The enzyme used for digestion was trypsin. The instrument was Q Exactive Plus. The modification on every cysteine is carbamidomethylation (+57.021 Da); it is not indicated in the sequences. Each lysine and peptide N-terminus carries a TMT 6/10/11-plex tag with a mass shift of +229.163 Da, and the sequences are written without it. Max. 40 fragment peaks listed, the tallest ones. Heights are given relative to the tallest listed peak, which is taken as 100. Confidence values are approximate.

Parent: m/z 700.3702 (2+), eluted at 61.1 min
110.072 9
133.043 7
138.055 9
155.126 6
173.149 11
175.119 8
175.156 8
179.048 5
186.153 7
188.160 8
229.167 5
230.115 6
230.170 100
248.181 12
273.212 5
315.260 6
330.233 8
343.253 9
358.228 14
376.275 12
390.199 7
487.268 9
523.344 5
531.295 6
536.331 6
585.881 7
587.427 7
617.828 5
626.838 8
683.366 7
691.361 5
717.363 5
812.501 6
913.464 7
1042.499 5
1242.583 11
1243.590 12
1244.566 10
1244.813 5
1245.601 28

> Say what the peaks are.
y2 +KF at 523.344, y3 +C at 683.366, y5 +TE at 913.464, y6 +E at 1042.499, b1 +Q at 358.228, b2 +E at 487.268, b4 +TE at 717.363, b6^2+ +CK at 617.828, a1 at 330.233, precursor-18^2+ at 691.361, imm(C(cam)) at 133.043, cleaved tag at 230.170

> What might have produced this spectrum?
QETECKF, probability 0.98

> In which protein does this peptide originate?
Trefoil factor 3 (TFF3, F7DVQ8), residues 74 to 80.

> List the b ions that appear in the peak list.
b1, b2, b4 and b6.

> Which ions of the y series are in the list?
y2, y3, y5 and y6.